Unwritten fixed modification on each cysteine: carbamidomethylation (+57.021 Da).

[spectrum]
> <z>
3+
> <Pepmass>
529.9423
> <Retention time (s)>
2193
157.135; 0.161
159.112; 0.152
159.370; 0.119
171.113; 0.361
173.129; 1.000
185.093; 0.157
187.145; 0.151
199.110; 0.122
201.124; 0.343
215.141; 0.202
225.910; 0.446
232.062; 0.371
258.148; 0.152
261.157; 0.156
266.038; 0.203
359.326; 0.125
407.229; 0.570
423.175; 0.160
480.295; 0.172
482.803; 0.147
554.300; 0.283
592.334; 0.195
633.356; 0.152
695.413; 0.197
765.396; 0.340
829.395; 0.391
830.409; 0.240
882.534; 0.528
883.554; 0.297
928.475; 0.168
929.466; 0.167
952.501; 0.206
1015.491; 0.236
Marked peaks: 407.23 y3; 554.30 y4; 829.40 y6; 928.48 y7; 1015.49 y8; 171.11 b2; 258.15 b3; 765.40 y6-CH4SO; 423.18 int. M[+15.9949]QF
Rank 1: GISITTSVM[+15.9949]QFPYK, confident
PTMs: oxidation on M9
Precursor error: +2.3 ppm
Explained intensity: 31%
Bond coverage: 7 of 13
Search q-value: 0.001
Precursor neutral mass: 1586.805 Da

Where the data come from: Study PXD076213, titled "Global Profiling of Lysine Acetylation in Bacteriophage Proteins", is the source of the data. Protease used: trypsin. Fragment spectra were generated by HCD and measured on Q Exactive HF.